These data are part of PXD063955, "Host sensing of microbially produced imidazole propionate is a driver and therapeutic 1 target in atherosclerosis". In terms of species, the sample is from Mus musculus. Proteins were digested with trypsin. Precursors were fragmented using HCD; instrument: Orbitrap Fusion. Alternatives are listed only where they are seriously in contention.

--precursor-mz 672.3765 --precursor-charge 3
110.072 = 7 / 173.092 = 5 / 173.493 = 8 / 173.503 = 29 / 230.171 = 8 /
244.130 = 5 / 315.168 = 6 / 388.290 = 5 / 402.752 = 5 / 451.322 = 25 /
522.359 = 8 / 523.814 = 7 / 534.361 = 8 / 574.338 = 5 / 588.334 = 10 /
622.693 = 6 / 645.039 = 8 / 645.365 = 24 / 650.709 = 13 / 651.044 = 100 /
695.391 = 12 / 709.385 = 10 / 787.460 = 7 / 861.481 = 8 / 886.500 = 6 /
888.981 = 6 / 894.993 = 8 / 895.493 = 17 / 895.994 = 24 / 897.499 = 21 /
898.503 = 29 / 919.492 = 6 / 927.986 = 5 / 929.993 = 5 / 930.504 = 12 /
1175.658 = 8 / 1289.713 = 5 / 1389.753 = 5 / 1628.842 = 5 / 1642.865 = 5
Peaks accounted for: 451.322 [y1] | 402.752 [b4(2+)] | 523.814 [b6(2+)] | 1175.658 [b7] | 588.334 [b7(2+)] | 1289.713 [b8] | 645.365 [b8(2+)] | 709.385 [b9(2+)] | 1389.753 [y9-CH4SO] | 787.460 [b4-NH3] | 534.361 [a2] | 651.044 [precursor-CH4SO(3+)]
Candidate: (tmtpro)-TRLELEENQM(ox)K(tmtpro) (0.99)
Modifications: a TMTpro tag on the N-terminus, oxidation on M10 and a TMTpro tag on K11
Error: +3.1 ppm
Intensity explained: 43%